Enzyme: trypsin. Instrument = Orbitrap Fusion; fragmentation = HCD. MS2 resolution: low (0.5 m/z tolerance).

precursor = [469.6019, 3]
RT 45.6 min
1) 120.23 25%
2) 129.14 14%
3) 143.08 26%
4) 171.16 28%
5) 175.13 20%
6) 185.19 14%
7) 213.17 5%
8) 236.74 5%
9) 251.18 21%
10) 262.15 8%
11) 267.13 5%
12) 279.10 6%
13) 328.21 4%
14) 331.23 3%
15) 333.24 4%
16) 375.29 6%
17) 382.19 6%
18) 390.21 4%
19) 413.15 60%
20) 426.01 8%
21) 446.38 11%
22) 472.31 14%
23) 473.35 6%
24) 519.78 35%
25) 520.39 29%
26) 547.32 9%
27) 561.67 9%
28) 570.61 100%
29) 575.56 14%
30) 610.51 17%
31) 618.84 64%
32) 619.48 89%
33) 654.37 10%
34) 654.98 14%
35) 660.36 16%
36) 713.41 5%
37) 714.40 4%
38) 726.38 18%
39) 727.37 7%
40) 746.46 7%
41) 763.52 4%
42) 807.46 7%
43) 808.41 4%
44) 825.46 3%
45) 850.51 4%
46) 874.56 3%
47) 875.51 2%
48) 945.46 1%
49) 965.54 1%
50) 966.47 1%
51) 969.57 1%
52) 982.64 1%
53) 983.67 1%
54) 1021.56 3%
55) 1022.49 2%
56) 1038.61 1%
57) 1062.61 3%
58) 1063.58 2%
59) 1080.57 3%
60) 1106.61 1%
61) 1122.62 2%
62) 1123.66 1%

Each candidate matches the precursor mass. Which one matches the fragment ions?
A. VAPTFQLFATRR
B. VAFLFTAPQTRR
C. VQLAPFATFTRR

Final answer: A, VAPTFQLFATRR. Matching b and y ions: 11 for A, 5 for B and 4 for C.

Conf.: 99%
Fragment annotation:
mz,ion
120.23,imm. F
143.08,a2
171.16,b2
175.13,y1
185.19,b4(2+)
331.23,y2
382.19,y6(2+)
413.15,y10(3+)
446.38,y7(2+)
519.78,y8(2+)
561.67,y9-H2O(2+) or y9-NH3(2+)
570.61,y9(2+)
618.84,y10(2+)
654.37,y11(2+)
746.46,y6-NH3
763.52,y6
874.56,y7-NH3
875.51,y7-NH3 isotope
1021.56,y8-NH3
1022.49,y8-NH3 isotope
1038.61,y8